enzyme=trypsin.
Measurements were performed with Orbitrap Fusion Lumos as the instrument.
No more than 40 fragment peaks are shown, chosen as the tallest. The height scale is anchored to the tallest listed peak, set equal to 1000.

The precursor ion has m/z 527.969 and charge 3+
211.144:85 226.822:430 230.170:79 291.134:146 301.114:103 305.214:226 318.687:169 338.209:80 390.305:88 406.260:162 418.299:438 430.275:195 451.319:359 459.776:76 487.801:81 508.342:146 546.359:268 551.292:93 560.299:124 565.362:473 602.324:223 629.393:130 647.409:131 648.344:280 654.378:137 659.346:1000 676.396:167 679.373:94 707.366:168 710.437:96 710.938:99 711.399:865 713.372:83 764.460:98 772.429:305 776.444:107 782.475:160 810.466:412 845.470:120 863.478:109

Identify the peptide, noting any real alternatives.
(tmtpro)-TFTGVLGGDAIAR, 99%

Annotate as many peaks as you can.
m/z 430.275: y4+
m/z 602.324: y6+
m/z 659.346: y7+
m/z 772.429: y8+
m/z 406.260: b1+
m/z 654.378: b3+
m/z 711.399: b4+
m/z 810.466: b5+
m/z 782.475: a5+
m/z 301.114: int GGDA
m/z 305.214: cleaved tag
Further peaks fit a co-eluting peptide: (tmtpro)-IQTESWSPLAQGGK(tmtpro), charge 4, m/z 528.30; its peaks: y1+ 451.319, y2+ 508.342, b2+ 546.359, y3+ 565.362, y5+ 764.460, b4+ 776.444, b5+ 863.478